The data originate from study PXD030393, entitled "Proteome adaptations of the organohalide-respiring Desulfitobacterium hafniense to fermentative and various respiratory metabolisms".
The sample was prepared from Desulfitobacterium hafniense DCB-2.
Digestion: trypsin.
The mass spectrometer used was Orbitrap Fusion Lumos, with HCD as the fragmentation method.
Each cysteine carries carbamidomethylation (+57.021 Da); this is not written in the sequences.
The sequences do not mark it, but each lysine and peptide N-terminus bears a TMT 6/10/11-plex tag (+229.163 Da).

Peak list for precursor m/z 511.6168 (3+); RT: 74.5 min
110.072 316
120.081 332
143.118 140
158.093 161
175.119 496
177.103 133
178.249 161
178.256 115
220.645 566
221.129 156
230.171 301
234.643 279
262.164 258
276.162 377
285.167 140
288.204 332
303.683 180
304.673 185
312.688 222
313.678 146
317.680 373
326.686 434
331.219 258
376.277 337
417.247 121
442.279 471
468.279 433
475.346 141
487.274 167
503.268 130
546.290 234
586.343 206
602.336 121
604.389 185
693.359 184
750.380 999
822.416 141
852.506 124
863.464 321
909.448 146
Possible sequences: {"THTTLGFEELR": "99%"}
Modifications: only the fixed ones
Chemical formula: C65[13C]4H110N17[15N]O21
Calculated monoisotopic mass: 1531.8197 Da
Intensity explained: 54%
Cleavages seen: 10 of 10
From protein: Metal dependent phosphohydrolase (Dhaf_3058, B8G020)
Observed mass: 1531.829 Da
Annotation: 175.119: y1, 288.204: y2, 417.247: y3, 546.290: y4, 693.359: y5, 750.380: y6, 863.464: y7, 331.219: b1, 468.279: b2, 234.643: b2 2+, 285.167: b3 2+, 158.093: y1-NH3, 276.162: b3-H2O 2+, 326.686: b4-H2O 2+, 110.072: imm. H, 120.081: imm. F, 230.171: whole tag